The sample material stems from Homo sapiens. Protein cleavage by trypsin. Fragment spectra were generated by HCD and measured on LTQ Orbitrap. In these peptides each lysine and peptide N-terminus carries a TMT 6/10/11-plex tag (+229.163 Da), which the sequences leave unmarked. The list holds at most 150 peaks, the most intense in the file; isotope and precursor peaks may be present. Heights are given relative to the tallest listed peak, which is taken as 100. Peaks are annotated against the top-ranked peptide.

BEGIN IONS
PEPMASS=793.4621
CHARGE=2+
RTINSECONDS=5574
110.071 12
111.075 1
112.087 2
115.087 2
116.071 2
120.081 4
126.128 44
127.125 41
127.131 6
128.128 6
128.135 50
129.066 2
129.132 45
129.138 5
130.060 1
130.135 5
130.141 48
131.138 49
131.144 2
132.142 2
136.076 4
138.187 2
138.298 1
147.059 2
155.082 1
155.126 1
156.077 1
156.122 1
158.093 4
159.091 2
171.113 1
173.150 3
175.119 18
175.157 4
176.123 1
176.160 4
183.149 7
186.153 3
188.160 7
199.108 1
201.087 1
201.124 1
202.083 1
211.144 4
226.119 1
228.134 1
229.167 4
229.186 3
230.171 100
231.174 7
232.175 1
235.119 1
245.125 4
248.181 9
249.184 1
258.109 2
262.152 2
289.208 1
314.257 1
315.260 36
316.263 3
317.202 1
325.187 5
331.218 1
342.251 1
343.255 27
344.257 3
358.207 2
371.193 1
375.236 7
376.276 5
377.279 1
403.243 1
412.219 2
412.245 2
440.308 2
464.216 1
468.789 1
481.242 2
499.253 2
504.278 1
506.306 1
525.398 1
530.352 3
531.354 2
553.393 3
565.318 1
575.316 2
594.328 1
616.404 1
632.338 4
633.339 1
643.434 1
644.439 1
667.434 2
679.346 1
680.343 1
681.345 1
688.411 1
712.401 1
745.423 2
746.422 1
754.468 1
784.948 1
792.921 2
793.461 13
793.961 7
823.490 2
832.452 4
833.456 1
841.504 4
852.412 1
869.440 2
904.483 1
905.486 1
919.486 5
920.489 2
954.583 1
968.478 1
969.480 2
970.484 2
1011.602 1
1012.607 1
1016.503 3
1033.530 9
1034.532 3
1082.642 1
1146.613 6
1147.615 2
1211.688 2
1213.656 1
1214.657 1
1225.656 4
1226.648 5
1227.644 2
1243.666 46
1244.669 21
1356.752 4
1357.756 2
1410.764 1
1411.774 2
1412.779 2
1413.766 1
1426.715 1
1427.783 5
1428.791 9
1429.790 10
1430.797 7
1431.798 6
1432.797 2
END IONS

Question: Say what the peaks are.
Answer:
mz,ion
112.087,Imm-R-NH3
126.128,tag reporter
127.125,tag reporter
127.131,tag reporter
128.128,tag reporter
128.135,tag reporter
129.066,GA internal
129.132,tag reporter
129.138,tag reporter
130.135,tag reporter
130.141,tag reporter
131.138,tag reporter
131.144,tag reporter
132.142,tag reporter M+1
158.093,y1-NH3
171.113,LG internal
175.119,y1
176.123,y1 M+1
183.149,PL-CO internal
201.087,AE internal
201.124,SL internal
202.083,NS internal
211.144,PL internal
228.134,LN internal
230.171,cleaved tag
231.174,cleaved tag M+1
232.175,cleaved tag M+2
245.125,y2-NH3
258.109,GAE internal
262.152,y2
315.260,a1
316.263,a1 M+1
325.187,PLN internal
343.255,b1
344.257,b1 M+1
358.207,y3-NH3
371.193,LGAE internal
375.236,y3
412.219,PLNS internal
440.308,b2
499.253,PLNSS internal
504.278,y4
525.398,a3
553.393,b3
575.316,y5
632.338,y6
633.339,y6 M+1
667.434,b4
745.423,y7
746.422,y7 M+1
754.468,b5
784.948,precursor-NH3^2
793.461,precursor^2
793.961,precursor^2 M+1
823.490,b6-H2O
832.452,y8
833.456,y8 M+1
841.504,b6
919.486,y9
920.489,y9 M+1
954.583,b7
1011.602,b8
1012.607,b8 M+1
1016.503,y10-NH3
1033.530,y10
1034.532,y10 M+1
1082.642,b9
1146.613,y11
1147.615,y11 M+1
1211.688,b10
1225.656,y12-H2O
1226.648,y12-NH3
1227.644,y12-NH3 M+1
1243.666,y12
1244.669,y12 M+1

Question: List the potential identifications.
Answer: {"LPLNSSLGAELSR": "confident, 99%"}

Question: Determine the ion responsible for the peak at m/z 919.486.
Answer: The peak at m/z 919.486 is assigned to y9, which represents the last 9 residues (SSLGAELSR), charge 1+.